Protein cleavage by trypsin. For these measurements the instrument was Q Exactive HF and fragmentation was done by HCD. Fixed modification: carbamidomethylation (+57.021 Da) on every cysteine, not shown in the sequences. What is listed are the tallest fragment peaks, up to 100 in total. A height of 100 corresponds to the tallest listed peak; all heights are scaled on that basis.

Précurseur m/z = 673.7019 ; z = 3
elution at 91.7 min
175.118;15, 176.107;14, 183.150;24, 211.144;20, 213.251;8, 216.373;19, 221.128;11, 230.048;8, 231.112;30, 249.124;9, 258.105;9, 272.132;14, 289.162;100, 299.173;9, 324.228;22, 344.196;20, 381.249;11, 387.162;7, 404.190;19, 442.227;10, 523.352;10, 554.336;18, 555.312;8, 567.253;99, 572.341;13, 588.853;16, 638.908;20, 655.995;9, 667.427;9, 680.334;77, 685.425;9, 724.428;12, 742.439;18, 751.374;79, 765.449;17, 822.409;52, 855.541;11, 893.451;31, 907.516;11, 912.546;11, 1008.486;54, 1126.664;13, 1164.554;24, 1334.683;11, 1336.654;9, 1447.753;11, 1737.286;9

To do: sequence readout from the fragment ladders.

A neutral mass of 2018.084 Da follows from the precursor at m/z 673.7019 with charge 3+.

Starting from water plus a proton (19.018), the y series reads from the C-terminus:
y1 175.118: +156.100 = R
y2 289.162: +114.044 = N
y3 404.190: +115.028 = D
y4 567.253: +163.063 = Y
y5 680.334: +113.081 = L/I
y6 751.374: +71.040 = A
y7 822.409: +71.035 = A
y8 893.451: +71.042 = A
y9 1008.486: +115.035 = D
y 1334.683: +326.197 = a gap (residues unknown)
y 1447.753: +113.070 = L/I
Beyond the last y ion, up to the whole peptide (MH+): 571.34 = a gap (residues unknown)

With a proton (1.007) as the starting point, the b ladder from the N-terminus reads:
b2 249.124: +248.117 = tentatively F + T, order unknown
b 572.341: +323.217 = a gap (residues unknown)
b 685.425: +113.084 = L/I
b 742.439: +57.014 = G
b 855.541: +113.102 = L/I
b 912.546: +57.005 = G

b 912.546 plus y 1008.486 differs from the neutral mass plus two protons by 99.07 = V

The steps fix {248.117}{323.217}LGLGVDAAALYDNR, where a mass stands for residues that they leave open. Any L could be I.

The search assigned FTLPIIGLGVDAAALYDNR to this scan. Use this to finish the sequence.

FT accounts for the 248.117 gap (calc. 248.116).
LPI accounts for the 323.217 gap (calc. 323.221).
Peptide mass: 2018.084 Da (calculated).

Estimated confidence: 99%
Annotation: 175.118 is y1, 289.162 is y2, 404.190 is y3, 567.253 is y4, 680.334 is y5, 751.374 is y6, 822.409 is y7, 893.451 is y8, 1008.486 is y9, 1164.554 is y11, 1334.683 is y13, 1447.753 is y14, 249.124 is b2, 572.341 is b5, 685.425 is b6, 742.439 is b7, 855.541 is b8, 912.546 is b9, 1126.664 is b11, 272.132 is y2-NH3, 387.162 is y3-NH3, 231.112 is b2-H2O, 344.196 is b3-H2O, 554.336 is b5-H2O, 667.427 is b6-H2O, 724.428 is b7-H2O, 221.128 is a2, 183.150 is LP-CO internal, 211.144 is LP internal, 324.228 is LPI internal, 381.249 is PIIG internal